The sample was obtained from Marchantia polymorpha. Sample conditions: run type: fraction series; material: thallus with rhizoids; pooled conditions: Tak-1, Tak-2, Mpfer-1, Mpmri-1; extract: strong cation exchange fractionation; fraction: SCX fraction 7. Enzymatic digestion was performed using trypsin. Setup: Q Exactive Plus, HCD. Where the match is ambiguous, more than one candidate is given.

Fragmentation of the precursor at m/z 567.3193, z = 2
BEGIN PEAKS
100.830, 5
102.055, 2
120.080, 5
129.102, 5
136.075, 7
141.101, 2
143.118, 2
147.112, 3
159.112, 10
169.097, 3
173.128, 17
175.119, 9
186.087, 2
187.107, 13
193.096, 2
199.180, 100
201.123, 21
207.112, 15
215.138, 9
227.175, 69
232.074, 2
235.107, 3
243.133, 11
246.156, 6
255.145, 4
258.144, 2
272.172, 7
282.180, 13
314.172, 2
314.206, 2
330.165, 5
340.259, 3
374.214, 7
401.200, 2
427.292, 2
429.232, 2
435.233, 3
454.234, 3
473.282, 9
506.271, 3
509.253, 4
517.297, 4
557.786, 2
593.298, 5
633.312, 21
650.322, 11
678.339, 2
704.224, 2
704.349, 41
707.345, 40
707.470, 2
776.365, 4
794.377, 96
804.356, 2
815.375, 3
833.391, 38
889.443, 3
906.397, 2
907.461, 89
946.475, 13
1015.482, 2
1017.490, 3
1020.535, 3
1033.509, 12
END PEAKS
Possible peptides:
- LIISGGSAYPR (99%)
Modifications: none
Chemical formula: C51H84N14O15
Monoisotopic mass: 1132.6241 Da
Intensity explained: 66%
Protein's organism: Marchantia polymorpha
Neutral mass: 1132.624 Da
Residues the ladder does not order: none
Annotation: 136.075: imm Y | 173.128: int. IS-28 | 175.119: y1 | 199.180: a2 | 201.123: int. IS | 207.112: int. AY-28 | 227.175: b2 | 235.107: int. AY | 255.145: y2-17 | 258.144: int. ISG | 272.172: y2 | 314.206: int. IIS | 340.259: b3 | 427.292: b4 | 435.233: y3 | 454.234: y9^2 | 506.271: y4 | 593.298: y5 | 650.322: y6 | 707.345: y7 | 776.365: y8-18 | 794.377: y8 | 889.443: y9-18 | 907.461: y9 | 1020.535: y10
Further peaks fit a co-eluting peptide: VSLEAC(cam)VQAR [z=2] - 187.107: b2 | 246.156: y2 | 374.214: y3 | 429.232: b4 | 473.282: y4 | 633.312: y5 | 704.349: y6 | 833.391: y7 | 946.475: y8 | 1033.509: y9